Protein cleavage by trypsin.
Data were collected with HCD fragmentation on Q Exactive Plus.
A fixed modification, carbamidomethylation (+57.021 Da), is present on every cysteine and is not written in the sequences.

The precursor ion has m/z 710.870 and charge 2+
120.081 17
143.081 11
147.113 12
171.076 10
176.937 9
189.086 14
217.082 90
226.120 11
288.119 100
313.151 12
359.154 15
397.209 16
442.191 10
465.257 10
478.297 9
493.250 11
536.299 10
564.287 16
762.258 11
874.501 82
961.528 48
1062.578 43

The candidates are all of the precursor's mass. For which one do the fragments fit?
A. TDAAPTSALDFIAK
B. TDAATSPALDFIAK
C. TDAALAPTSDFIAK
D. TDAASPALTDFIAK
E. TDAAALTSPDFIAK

TDAATSPALDFIAK, labeled B.

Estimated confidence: 0.99
Labelled peaks: Imm-F 120.081 | internal-AA 143.081 | y1 147.113 | a2 189.086 | b2 217.082 | b3 288.119 | b4 359.154 | internal-PALD 397.209 | b5-H2O 442.191 | y4 478.297 | y8 874.501 | y9 961.528 | y10 1062.578